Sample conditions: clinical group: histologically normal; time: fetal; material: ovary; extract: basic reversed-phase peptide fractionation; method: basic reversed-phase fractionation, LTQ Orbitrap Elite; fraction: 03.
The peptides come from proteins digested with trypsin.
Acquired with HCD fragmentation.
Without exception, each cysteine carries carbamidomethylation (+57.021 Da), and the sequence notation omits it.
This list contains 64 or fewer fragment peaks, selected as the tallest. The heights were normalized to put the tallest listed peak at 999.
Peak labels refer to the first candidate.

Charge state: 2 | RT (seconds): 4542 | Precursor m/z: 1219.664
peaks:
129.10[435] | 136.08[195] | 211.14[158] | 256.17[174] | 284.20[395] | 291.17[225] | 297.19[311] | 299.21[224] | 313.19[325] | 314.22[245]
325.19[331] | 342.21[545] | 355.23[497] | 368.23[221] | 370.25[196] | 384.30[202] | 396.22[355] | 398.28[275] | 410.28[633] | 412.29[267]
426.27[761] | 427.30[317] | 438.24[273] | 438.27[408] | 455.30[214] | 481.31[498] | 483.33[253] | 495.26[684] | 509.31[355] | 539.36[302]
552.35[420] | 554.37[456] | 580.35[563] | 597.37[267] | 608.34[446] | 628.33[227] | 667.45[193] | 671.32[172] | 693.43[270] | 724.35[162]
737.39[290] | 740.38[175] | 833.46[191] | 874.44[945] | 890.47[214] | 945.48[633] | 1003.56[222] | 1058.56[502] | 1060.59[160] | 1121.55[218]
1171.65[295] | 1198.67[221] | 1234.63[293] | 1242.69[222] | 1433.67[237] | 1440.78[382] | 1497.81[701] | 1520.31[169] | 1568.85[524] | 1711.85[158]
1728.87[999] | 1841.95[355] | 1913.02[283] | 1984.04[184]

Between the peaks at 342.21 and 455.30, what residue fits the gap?
The spacing of 113.09 matches leucine or isoleucine (L/I), whose residue mass is 113.08.

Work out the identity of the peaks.
1728.87 y(17), 874.44 y(8), 1497.81 y(15), 495.26 y(5), 945.48 y(9), 580.35 b(6)-NH3, 342.21 b(3), 1568.85 y(16), 1058.56 y(10), 355.23 internal GLIA, 608.34 y(6), 129.10 y(1)-H2O, 438.27 b(4)-NH3, 284.20 internal GLI, 1440.78 y(14), 1841.95 y(18), 509.31 b(5)-NH3, 325.19 b(3)-NH3, 427.30 a(4), 1171.65 y(11), 737.39 y(7), 438.24 y(4), 693.43 b(7)-NH3, 597.37 b(6), 314.22 a(3), 291.17 y(3), 1242.69 y(12), 455.30 b(4), 1984.04 y(20), 256.17 internal IAA, 1711.85 y(17)-NH3

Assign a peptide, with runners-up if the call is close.
[Carbamyl]-KGLIAAICAGPTALLAHEIGFGSK
Assignment confidence: 98%

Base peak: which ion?
The peak at m/z 1728.87 is y(17): the last 17 residues (CAGPTALLAHEIGFGSK), charge 1+.

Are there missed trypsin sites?
1 in total, after K1.

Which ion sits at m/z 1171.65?
The identity of the m/z 1171.65 peak is y(11): the last 11 residues (LLAHEIGFGSK), charge 1+.